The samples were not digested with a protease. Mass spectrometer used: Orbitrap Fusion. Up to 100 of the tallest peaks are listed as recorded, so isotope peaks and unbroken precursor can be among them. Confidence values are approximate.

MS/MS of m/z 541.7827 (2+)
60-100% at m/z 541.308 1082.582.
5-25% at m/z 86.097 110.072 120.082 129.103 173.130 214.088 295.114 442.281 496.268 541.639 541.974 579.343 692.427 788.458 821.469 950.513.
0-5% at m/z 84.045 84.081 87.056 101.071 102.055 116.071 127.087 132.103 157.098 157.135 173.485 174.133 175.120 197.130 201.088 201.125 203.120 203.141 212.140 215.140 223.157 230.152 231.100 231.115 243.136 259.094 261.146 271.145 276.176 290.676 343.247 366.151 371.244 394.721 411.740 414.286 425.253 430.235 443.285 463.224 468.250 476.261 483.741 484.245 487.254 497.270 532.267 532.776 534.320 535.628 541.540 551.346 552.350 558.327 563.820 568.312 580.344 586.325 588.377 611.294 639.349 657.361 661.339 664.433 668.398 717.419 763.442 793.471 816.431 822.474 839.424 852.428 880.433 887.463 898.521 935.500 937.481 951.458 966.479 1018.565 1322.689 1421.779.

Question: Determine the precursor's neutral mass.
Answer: M = (m/z − 1.00728) × 2 = 1081.551 Da.

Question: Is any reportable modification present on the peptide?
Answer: Yes, modified as follows: oxidation on M2.

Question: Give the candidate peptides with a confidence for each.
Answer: FM[Oxidation]AETKGVAL
Reliability: confident, 99%

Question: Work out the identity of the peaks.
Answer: 84.045 immonium E-H2O | 84.081 immonium K-NH3 | 86.097 immonium L/I | 102.055 immonium E | 120.082 immonium F | 132.103 y1 | 203.141 y2 | 231.115 b2-CH4SO | 295.114 b2 | 366.151 b3 | 468.250 y9^2+ | 532.776 prec-H2O^2+ | 588.377 y6 | 717.419 y7 | 788.458 y8 | 816.431 b8-CH4SO | 880.433 b8 | 887.463 b9-CH4SO | 935.500 y9
Probably mixed in: RTLAHLEEL (2+, m/z 541.30): 261.146 y2 | 371.244 b3 | 442.281 b4 | 579.343 b5 | 692.427 b6 | 821.469 b7 | 950.513 b8